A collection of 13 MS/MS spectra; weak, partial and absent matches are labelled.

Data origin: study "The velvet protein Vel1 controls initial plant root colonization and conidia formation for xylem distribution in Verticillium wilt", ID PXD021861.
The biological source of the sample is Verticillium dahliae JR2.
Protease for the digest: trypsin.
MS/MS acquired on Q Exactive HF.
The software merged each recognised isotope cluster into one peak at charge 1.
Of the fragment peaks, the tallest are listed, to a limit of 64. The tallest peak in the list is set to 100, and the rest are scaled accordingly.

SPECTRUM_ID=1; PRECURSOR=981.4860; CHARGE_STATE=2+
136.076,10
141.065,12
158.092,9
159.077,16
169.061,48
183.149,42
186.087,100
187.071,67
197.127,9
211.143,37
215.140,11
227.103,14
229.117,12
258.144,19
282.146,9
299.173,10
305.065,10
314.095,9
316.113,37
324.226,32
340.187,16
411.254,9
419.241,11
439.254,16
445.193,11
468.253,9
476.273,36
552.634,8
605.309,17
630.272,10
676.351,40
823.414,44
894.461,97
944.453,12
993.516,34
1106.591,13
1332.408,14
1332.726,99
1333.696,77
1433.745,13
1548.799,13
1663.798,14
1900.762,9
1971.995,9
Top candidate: GQLDDTPELVAFAESLEK [99%]
Mass error: -2.8 ppm; Residues the ladder does not order: G1-Q2, P7-E8, S15-K18
Ion assignments: a2 158.092 | b2-NH3 169.061 | b2 186.087 | int PE 227.103 | int LD 229.117 | y2-H2O 258.144 | b3-NH3 282.146 | b3 299.173 | int PEL 340.187 | int PELV 439.254 | int LDDT 445.193 | y4 476.273 | y5 605.309 | b6 630.272 | y6 676.351 | y7 823.414 | y8 894.461 | y17-NH3++ 944.453 | y9 993.516 | y10 1106.591 | y12 1332.726 | y13 1433.745 | y14 1548.799 | y15 1663.798

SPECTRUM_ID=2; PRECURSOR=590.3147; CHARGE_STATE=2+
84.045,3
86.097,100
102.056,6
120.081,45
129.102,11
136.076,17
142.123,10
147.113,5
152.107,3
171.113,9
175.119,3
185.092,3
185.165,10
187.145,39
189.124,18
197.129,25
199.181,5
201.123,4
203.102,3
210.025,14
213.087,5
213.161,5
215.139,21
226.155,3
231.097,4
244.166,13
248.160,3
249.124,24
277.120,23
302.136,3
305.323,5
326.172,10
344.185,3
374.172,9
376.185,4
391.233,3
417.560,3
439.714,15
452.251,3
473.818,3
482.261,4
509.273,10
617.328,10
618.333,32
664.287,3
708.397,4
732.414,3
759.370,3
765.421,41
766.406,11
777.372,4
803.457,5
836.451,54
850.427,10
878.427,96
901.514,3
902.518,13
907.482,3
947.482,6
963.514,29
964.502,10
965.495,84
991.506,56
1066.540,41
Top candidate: TLEWFKAER [50%]
Ion assignments: E-H2O immonium 84.045 | L/I immonium 86.097 | E immonium 102.056 | F immonium 120.081 | y1 175.119 | a2 187.145 | b2-H2O 197.129 | b2 215.139 | b3-H2O 326.172 | b3 344.185 | y6 836.451 | y7-H2O 947.482 | y7 965.495

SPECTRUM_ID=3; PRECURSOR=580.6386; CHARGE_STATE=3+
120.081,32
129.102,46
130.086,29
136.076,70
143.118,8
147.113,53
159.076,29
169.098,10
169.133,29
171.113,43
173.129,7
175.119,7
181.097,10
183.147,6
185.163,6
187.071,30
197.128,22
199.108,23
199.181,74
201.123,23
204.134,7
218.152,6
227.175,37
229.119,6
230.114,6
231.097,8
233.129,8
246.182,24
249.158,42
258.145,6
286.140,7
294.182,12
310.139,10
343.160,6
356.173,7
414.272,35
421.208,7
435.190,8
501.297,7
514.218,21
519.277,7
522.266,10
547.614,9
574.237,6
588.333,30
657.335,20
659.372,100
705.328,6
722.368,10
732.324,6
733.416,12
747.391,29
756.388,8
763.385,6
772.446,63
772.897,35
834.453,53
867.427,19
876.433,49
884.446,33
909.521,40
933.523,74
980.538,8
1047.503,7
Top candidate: VPTEADFAHLASSPAVK [99%]
Mass error: +2.9 ppm; Residues the ladder does not order: T3-E4, A5-F7, P14-A15
Ion assignments: F immonium 120.081 | y1-H2O 129.102 | y1-NH3 130.086 | y1 147.113 | a2 169.133 | b2 197.128 | y2 246.182 | int ASSP 343.160 | int FAH 356.173 | y4 414.272 | y5 501.297 | int PTEAD 514.218 | y16+++ 547.614 | y6 588.333 | y13++ 657.335 | y7 659.372 | y15-H2O++ 763.385 | y8 772.446 | y9 909.521 | y10 980.538

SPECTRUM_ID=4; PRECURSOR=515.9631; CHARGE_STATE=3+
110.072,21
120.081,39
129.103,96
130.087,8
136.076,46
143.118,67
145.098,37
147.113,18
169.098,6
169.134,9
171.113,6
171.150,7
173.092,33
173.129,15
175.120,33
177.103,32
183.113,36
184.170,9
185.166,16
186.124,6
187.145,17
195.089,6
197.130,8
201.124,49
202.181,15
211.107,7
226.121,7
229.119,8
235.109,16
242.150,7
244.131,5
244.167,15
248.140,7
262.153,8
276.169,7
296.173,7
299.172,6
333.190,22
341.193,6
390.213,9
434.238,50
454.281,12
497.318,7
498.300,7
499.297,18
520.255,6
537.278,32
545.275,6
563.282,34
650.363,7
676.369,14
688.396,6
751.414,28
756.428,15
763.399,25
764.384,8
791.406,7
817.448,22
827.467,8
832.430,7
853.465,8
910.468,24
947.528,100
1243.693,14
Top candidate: TAIQGKPVTLFQSR [99%]
Mass error: -0.0 ppm; Residues the ladder does not order: T1-A2, I3-K6, P7-V8
Ion assignments: F immonium 120.081 | a2 145.098 | b2 173.092 | y1 175.120 | y2 262.153 | int IQG 299.172 | y3 390.213 | y4-NH3 520.255 | y4 537.278 | y5 650.363 | y6 751.414 | y8 947.528 | y11-NH3 1243.693

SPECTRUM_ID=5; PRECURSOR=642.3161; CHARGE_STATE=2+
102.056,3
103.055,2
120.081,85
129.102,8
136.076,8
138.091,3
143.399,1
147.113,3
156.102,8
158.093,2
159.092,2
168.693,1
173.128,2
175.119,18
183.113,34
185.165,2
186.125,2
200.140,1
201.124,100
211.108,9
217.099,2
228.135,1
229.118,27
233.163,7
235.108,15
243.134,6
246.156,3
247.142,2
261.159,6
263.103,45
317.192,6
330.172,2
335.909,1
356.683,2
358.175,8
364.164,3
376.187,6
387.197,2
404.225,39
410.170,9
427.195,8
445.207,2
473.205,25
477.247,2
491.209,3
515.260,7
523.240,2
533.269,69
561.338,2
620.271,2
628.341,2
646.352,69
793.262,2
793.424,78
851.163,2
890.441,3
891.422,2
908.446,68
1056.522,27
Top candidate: EVFDFLESAAR [99%]
Mass error: -1.3 ppm; Residues the ladder does not order: E1-V2
Ion assignments: a1 102.056 | F immonium 120.081 | y1-NH3 158.093 | y1 175.119 | a2 201.124 | b2-H2O 211.108 | b2 229.118 | int FL-CO 233.163 | int FD-CO 235.108 | int LE 243.134 | y2 246.156 | int VF 247.142 | int FL 261.159 | int FD 263.103 | y3 317.192 | b3-H2O 358.175 | b3 376.187 | y4-NH3 387.197 | y4 404.225 | int FDF 410.170 | b4-H2O 473.205 | b4 491.209 | y5-H2O 515.260 | y5 533.269 | b5-H2O 620.271 | y6-H2O 628.341 | y6 646.352 | y7 793.424 | y8-H2O 890.441 | y8-NH3 891.422 | y8 908.446

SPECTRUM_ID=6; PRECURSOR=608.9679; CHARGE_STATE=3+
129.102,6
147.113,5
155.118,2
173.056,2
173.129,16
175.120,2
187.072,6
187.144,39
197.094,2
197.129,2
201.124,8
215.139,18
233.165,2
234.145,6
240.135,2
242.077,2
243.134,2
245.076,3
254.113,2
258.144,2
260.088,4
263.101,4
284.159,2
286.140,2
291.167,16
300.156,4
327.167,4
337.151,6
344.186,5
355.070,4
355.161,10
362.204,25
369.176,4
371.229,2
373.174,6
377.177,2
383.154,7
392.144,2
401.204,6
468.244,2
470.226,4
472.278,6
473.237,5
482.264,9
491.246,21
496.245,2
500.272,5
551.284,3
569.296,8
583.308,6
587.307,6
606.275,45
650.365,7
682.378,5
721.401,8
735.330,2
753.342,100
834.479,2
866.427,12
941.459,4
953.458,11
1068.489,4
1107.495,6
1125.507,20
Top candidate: TLEGVSIGDSLFDEAGSK [99%]
Mass error: +1.6 ppm; Residues the ladder does not order: T1-L2
Ion assignments: y1-H2O 129.102 | y1 147.113 | int GD 173.056 | int SI-CO 173.129 | int EG 187.072 | a2 187.144 | b2-H2O 197.129 | int SI 201.124 | b2 215.139 | y2 234.145 | int SIG-H2O 240.135 | int GDS-H2O 242.077 | int LE 243.134 | int DE 245.076 | int SIG 258.144 | int GDS 260.088 | int FD 263.101 | int EGV 286.140 | y3 291.167 | int LEG 300.156 | b3 344.186 | y4 362.204 | int EGVS 373.174 | y7++ 377.177 | int FDE 392.144 | b4 401.204 | a5 472.278 | y5-H2O 473.237 | b5-H2O 482.264 | y5 491.246 | b5 500.272 | b6-H2O 569.296 | b6 587.307 | y6 606.275 | b7-H2O 682.378 | y7-H2O 735.330 | y7 753.342 | y8 866.427 | b10-H2O 941.459 | y9 953.458 | y10 1068.489 | y11-H2O 1107.495 | y11 1125.507

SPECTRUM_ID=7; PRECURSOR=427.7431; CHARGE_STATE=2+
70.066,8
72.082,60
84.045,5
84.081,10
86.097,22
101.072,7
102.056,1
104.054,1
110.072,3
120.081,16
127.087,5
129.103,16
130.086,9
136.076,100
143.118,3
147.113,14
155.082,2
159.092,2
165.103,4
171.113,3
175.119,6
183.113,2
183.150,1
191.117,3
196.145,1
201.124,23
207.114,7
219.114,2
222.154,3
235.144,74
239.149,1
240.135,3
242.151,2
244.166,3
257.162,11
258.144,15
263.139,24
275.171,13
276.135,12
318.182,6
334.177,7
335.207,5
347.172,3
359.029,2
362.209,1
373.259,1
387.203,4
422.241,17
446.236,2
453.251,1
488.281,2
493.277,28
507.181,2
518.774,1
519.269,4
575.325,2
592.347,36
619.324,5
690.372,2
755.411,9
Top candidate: VYVAFQK [99%]
Mass error: +2.2 ppm; Residues the ladder does not order: none
Ion assignments: V immonium 72.082 | Q-NH3 immonium 84.045 | K-NH3 immonium 84.081 | Q immonium 101.072 | F immonium 120.081 | y1-H2O 129.103 | y1-NH3 130.086 | Y immonium 136.076 | int VA-CO 143.118 | y1 147.113 | int VA 171.113 | int AF-CO 191.117 | int AF 219.114 | a2 235.144 | y2-H2O 257.162 | y2-NH3 258.144 | b2 263.139 | y2 275.171 | int FQ 276.135 | int VAF 318.182 | int YVA 334.177 | int AFQ 347.172 | b3 362.209 | y3 422.241 | y4 493.277 | y5-NH3 575.325 | y5 592.347 | y6 755.411

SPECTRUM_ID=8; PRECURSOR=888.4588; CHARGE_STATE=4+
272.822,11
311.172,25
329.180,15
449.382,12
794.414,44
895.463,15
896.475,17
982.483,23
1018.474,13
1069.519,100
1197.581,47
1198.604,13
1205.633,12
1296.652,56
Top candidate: IQSVPLVIGQFMEAIDQNTGIVQSSTGSNYVVR [60%]
Ion assignments: b3-H2O 311.172 | b3 329.180 | y7 794.414 | y8 895.463 | y9 982.483 | y10 1069.519 | y11 1197.581 | y12 1296.652

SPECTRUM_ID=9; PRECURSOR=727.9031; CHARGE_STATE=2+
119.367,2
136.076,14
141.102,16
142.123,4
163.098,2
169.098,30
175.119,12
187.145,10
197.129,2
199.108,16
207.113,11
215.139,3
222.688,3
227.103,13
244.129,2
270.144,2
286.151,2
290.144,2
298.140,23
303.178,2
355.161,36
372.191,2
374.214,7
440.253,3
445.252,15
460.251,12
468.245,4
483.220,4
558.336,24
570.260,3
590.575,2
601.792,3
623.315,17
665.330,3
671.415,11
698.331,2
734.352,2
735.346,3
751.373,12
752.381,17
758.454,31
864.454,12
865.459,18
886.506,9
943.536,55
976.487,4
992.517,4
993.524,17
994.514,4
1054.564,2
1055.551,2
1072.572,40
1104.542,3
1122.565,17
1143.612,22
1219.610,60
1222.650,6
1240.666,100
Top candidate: LTPAEGQSILAAQR [99%]
Mass error: +1.9 ppm; Residues the ladder does not order: L1-T2
Ion assignments: int PA-CO 141.102 | int PA 169.098 | y1 175.119 | a2 187.145 | b2-H2O 197.129 | int TP 199.108 | b2 215.139 | int TPA 270.144 | y2-NH3 286.151 | int PAE 298.140 | y2 303.178 | int PAEG 355.161 | y3 374.214 | y4 445.252 | int PAEGQ 483.220 | y5 558.336 | y6 671.415 | y7 758.454 | y8 886.506 | y9 943.536 | b10-NH3 993.524 | y10-H2O 1054.564 | y10-NH3 1055.551 | y10 1072.572 | y11 1143.612 | y12-H2O 1222.650 | y12 1240.666

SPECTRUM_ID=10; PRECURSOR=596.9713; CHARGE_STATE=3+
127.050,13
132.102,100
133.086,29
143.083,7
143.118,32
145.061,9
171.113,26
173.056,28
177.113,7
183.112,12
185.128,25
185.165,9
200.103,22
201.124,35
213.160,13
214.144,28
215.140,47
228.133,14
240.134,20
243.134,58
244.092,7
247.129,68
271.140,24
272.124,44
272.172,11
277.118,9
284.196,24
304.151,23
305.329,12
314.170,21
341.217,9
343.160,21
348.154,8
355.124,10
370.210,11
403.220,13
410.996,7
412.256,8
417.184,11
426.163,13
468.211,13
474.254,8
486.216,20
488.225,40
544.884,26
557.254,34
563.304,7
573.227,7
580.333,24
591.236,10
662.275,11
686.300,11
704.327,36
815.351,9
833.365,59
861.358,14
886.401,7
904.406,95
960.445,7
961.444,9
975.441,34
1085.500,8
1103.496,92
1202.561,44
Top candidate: LEAGDAFEAAQVIAVGDL [99%]
Mass error: -1.2 ppm; Residues the ladder does not order: L1-E2, G4-D5
Ion assignments: y1 132.102 | int AA 143.083 | int AV-CO 143.118 | int GD-CO 145.061 | int AV 171.113 | int GD 173.056 | int IA 185.128 | int VI-CO 185.165 | int AQ 200.103 | int VI 213.160 | a2 215.140 | int QV 228.133 | b2 243.134 | int AGD 244.092 | y2 247.129 | int AAQ 271.140 | int EAA 272.124 | int FE 277.118 | int VIA 284.196 | y3 304.151 | b3 314.170 | int QVI 341.217 | int AVGD 343.160 | int AFE 348.154 | int AAQV 370.210 | y4 403.220 | int AQVI 412.256 | b5-H2O 468.211 | y5 474.254 | b5 486.216 | b6 557.254 | b7 704.327 | b8-H2O 815.351 | b8 833.365 | b9-H2O 886.401 | b9 904.406 | b10 975.441 | b11-H2O 1085.500 | b11 1103.496 | b12 1202.561

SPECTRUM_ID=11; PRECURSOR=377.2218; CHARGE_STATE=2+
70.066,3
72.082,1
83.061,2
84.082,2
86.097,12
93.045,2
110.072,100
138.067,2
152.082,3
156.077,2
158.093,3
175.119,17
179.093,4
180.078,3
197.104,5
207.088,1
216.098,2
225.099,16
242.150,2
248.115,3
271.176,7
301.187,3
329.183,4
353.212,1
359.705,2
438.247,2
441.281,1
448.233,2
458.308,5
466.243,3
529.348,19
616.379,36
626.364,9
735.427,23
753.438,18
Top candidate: HSAGLIR [99%]
Mass error: -0.4 ppm; Residues the ladder does not order: G4-L5
Ion assignments: L/I immonium 86.097 | H immonium 110.072 | y1-NH3 158.093 | y1 175.119 | a2 197.104 | b2-H2O 207.088 | int SAG 216.098 | b2 225.099 | int AGL 242.150 | y2-NH3 271.176 | int SAGL 329.183 | a5 438.247 | y4-NH3 441.281 | b5-H2O 448.233 | y4 458.308 | b5 466.243 | y5 529.348 | y6 616.379 | prec 753.438

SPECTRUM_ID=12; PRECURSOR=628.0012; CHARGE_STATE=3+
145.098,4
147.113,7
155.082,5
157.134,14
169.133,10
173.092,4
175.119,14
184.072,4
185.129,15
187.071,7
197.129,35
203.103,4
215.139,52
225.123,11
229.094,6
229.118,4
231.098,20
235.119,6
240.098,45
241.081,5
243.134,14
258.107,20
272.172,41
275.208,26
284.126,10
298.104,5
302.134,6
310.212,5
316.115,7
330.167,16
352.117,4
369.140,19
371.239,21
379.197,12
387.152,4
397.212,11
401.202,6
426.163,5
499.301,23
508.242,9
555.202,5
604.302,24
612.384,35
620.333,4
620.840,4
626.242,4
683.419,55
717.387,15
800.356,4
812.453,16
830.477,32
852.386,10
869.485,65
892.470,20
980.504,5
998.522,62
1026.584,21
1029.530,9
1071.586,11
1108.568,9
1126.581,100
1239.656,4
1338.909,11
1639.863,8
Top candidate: ELATEVLPHNTTSVDKK [90%]
Mass error: -1.4 ppm; Residues the ladder does not order: E1-L2, A3-V6, N10-D15
Ion assignments: y1 147.113 | a2 215.139 | b2-H2O 225.123 | b2 243.134 | y2 275.208 | int ATE-H2O 284.126 | int ATE 302.134 | int VLP 310.212 | int TEV 330.167 | b4-H2O 397.212 | int ATEV 401.202 | y11++ 620.333 | y11++ M+1 620.840 | y8 892.470 | y9 1029.530 | y10-H2O 1108.568 | y10 1126.581 | y11 1239.656 | y15 1639.863

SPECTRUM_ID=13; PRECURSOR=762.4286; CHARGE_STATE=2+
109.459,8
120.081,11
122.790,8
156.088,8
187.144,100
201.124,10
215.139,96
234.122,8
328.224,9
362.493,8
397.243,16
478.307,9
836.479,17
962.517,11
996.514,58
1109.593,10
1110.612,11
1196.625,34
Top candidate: TLLSIC[Carbamidomethyl]TGSLFLAK [90%]
Mass error: -0.2 ppm; Residues the ladder does not order: T1-L2, T7-L10, F11-K14
Ion assignments: F immonium 120.081 | a2 187.144 | y2-NH3 201.124 | b2 215.139 | b3 328.224 | b4-H2O 397.243 | y4 478.307 | y8 836.479 | y9 996.514 | y10 1109.593 | y11 1196.625